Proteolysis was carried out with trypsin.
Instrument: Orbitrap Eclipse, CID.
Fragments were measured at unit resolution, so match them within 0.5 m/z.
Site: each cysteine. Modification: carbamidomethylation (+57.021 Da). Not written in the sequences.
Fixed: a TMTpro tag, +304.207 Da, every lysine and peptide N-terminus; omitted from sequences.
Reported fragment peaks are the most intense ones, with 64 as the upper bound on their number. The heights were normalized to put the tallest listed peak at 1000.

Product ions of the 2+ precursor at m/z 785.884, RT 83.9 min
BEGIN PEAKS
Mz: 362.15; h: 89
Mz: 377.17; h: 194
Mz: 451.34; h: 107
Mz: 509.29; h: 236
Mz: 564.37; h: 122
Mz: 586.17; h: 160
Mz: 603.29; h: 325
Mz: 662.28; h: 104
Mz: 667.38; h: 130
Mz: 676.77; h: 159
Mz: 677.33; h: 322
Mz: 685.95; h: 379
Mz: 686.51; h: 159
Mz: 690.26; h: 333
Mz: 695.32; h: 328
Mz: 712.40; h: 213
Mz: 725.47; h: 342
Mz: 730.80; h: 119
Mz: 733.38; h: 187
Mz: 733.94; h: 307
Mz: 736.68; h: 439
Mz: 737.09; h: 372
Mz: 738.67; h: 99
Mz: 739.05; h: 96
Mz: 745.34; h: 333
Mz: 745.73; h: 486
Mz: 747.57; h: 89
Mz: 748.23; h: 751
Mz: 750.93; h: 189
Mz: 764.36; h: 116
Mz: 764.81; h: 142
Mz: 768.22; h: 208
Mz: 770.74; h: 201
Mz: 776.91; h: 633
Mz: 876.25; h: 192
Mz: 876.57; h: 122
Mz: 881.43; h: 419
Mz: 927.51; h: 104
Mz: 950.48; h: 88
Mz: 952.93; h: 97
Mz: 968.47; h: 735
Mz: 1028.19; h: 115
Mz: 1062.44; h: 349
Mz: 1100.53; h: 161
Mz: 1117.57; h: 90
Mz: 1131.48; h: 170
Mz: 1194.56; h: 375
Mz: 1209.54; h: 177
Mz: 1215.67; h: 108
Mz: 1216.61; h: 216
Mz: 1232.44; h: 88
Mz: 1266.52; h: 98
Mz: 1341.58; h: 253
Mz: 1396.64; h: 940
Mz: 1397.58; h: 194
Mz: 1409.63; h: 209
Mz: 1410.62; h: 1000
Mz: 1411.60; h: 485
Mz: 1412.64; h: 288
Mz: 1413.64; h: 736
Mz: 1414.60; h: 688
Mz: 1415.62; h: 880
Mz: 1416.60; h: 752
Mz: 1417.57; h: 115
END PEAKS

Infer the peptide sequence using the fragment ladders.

Taking the precursor at m/z 785.884 with its charge of 2+, we get a neutral mass of 1569.753 Da.

Starting from water plus a proton (19.018), the y series reads from the C-terminus:
y(n) 377.17: +358.15 = a gap, left open
y(n) 603.29: +226.12 = a mass that would fit E + P, or L/I + L/I
y(n) 690.26: +86.97 = S
y(n) 876.25: +185.99 = W
y(n) 1062.44: +186.19 = W
y(n) 1209.54: +147.10 = F
Between the last y ion and the whole peptide (MH+): 361.22 = G with the terminal +304.21

b ladder, read from the N-terminal end, beginning with a proton (1.007):
b1 362.15: +361.14 = G with the terminal +304.21
b2 509.29: +147.14 = F
b3 695.32: +186.03 = W
b4 881.43: +186.11 = W
b5 968.47: +87.04 = S
b7 1194.56: +226.09 = a mass that would fit E + P, or L/I + L/I
b9 1396.64: +202.08 = a mass that would fit A + M, or D + S, or T + T
The last b ion falls 156.11 short of MH+ minus water, which corresponds to R

Together the steps give GFWWS[226.09 Da][202.08 Da]R, with each open stretch written as its mass.

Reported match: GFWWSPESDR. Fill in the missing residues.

PE weighs 226.095, for the gap of 226.09.
SD weighs 202.059, for the gap of 202.08.
Calculated mass 1569.754 Da; observed 1569.753 Da.

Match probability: 99%
Fragment matches: 1396.64 (b9); 968.47 (b5); 776.91 (precursor-H2O 2+); 881.43 (b4); 1194.56 (b7); 1062.44 (y8); 690.26 (y6); 695.32 (b3); 603.29 (y5); 677.33 (b3-H2O); 509.29 (b2); 1397.58 (b9 13C); 377.17 (y3); 876.25 (y7); 1209.54 (y9); 667.38 (a3); 362.15 (b1); 950.48 (b5-H2O)